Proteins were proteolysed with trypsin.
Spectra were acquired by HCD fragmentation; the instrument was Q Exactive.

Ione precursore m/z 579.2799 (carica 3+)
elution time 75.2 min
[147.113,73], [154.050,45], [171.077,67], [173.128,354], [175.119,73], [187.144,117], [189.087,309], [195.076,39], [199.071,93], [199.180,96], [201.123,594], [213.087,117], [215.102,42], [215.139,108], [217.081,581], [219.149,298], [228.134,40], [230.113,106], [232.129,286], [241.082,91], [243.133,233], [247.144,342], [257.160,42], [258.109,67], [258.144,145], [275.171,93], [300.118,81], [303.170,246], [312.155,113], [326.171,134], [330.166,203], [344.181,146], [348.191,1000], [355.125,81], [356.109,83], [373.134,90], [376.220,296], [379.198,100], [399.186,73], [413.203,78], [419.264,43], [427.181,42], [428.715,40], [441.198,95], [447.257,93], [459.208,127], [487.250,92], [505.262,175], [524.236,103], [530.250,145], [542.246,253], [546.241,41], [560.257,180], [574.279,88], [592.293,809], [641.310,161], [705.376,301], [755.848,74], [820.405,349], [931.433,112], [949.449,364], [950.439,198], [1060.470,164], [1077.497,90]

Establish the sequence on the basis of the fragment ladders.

The precursor's neutral mass is 1734.818 Da, given m/z 579.2799 and charge 3+.

The y series goes from the C-terminus, and its starting value is water plus a proton (19.018):
y1 147.113: +128.095 = K
y2 275.171: +128.058 = Q
y3 376.220: +101.049 = T
y4 505.262: +129.042 = E
y5 592.293: +87.031 = S
y6 705.376: +113.083 = L/I
y7 820.405: +115.029 = D
y8 949.449: +129.044 = E
y9 1077.497: +128.048 = Q
The whole peptide (MH+) lies 658.33 above the last y ion, matching an unread stretch

Reading from the N-terminal end, the b series starts at a proton (1.007):
b2 217.081: +216.074 = maybe C + L/I, or D + T, or E + S; order not shown
b3 330.166: +113.085 = L/I
b4 459.208: +129.042 = E
b5 560.257: +101.049 = T

b 560.257 plus y 1077.497 differs from the neutral mass plus two protons by 99.08 = V

What the steps support is [216.074 Da]LETVQEDLSETQK; they leave the rest open. L = Leu or Ile.

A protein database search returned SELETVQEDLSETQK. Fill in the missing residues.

216.074: SE, 216.075 by calculation
Total: 1734.816 Da calculated, 1734.818 Da from the precursor.

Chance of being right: 99%
Assigned peaks:
mz,ion
147.113,y1
275.171,y2
376.220,y3
505.262,y4
592.293,y5
705.376,y6
820.405,y7
949.449,y8
1077.497,y9
217.081,b2
330.166,b3
459.208,b4
560.257,b5
257.160,y2-H2O
258.144,y2-NH3
487.250,y4-H2O
574.279,y5-H2O
931.433,y8-H2O
1060.470,y9-NH3
530.250,y9-H2O^2+
199.071,b2-H2O
312.155,b3-H2O
441.198,b4-H2O
542.246,b5-H2O
641.310,b6-H2O
189.087,a2
173.128,internal TV-CO
201.123,internal TV
215.139,internal EL-CO
228.134,internal VQ
230.113,internal TQ
243.133,internal EL
258.109,internal QE
326.171,internal LET-H2O
344.181,internal LET
355.125,internal QED-H2O
373.134,internal QED